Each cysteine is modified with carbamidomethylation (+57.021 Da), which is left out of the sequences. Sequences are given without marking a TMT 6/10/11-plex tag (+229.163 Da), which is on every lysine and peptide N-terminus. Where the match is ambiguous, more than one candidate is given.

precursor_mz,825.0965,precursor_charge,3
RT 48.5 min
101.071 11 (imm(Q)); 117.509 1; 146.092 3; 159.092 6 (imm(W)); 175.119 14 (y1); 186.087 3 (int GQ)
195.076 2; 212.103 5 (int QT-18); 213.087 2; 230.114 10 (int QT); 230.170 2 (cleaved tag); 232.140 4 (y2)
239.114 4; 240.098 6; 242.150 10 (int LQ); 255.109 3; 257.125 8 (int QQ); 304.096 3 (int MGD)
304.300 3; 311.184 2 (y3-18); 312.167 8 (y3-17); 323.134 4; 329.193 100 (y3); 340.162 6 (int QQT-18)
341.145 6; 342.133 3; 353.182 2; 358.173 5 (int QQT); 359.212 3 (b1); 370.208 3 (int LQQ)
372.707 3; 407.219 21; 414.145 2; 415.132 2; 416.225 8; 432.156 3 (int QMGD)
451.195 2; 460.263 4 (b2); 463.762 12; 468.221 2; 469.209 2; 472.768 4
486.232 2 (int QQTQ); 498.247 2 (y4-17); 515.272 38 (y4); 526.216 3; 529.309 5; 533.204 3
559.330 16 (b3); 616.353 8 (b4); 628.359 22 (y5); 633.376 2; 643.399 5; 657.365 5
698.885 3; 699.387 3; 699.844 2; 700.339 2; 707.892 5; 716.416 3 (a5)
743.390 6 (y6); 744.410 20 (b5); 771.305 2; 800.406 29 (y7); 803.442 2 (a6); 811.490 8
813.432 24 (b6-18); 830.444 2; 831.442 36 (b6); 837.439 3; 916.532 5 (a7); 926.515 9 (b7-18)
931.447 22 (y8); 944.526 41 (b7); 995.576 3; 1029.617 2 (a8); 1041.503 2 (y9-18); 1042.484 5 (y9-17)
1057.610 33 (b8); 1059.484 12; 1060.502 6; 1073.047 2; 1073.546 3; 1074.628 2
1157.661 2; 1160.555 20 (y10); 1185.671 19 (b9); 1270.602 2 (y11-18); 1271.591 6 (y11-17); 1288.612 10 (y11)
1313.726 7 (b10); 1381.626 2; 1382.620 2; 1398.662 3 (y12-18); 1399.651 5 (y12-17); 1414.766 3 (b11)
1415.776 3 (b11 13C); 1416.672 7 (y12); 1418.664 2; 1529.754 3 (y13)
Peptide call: ETVGQSLLQQTQMGDIWPGR
Estimated confidence: 0.99
Formula: C104[13C]4H174N29[15N]O34S; Monoisotopic mass: 2472.2634 Da; Precursor error: +1.7 ppm; Bond coverage: 19 of 19; From protein: Synaptotagmin-like protein 4 (Sytl4, Q8VHQ7); Observed mass: 2472.268 Da; Order not shown by the fragments: none

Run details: Organism of origin: Rattus norvegicus. Experimental condition: material: adenohypophysis; multiplexed conditions: negative control and GnRH (gonadorelin) treated. Enzymatic digestion was performed using trypsin. Peptides were fragmented with HCD and the spectra were recorded on Q Exactive HF.